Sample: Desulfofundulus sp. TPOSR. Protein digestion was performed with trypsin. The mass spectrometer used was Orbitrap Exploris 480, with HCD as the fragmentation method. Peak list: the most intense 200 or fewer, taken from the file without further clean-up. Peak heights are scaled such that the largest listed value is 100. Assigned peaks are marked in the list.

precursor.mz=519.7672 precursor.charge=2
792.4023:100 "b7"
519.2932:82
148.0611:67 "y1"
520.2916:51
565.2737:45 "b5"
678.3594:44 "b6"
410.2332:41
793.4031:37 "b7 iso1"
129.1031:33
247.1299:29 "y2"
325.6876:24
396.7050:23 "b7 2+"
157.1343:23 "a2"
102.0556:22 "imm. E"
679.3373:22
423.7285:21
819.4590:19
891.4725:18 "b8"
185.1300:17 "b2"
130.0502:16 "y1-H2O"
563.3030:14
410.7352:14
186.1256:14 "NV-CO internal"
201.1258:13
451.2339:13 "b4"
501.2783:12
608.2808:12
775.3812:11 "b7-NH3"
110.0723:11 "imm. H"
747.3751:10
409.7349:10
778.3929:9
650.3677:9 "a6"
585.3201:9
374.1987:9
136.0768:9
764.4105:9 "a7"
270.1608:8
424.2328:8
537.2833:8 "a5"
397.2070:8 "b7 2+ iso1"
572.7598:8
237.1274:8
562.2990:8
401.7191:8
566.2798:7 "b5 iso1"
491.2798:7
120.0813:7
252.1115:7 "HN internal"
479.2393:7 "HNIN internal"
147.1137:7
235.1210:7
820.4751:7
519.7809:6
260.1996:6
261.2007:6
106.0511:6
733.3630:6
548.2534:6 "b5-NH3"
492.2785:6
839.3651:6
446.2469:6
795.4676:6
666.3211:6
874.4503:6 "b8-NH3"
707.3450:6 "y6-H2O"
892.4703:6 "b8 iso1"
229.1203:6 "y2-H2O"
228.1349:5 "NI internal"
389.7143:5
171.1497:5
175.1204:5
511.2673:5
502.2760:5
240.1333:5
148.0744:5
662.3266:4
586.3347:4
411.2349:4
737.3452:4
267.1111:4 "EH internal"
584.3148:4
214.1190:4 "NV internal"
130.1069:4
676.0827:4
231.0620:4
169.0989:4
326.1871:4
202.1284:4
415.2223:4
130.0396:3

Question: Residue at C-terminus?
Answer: E, glutamate.

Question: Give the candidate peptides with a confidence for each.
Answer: LAEHNINVE
Conf.: 0.99
Could also be: none in contention

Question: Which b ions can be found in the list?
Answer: b2, b4, b5, b6, b7 and b8.

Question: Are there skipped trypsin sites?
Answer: No missed sites.

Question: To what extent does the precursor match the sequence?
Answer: The error is +5.5 ppm, given a calculated m/z of 519.7644.

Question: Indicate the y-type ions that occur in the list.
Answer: y1 and y2.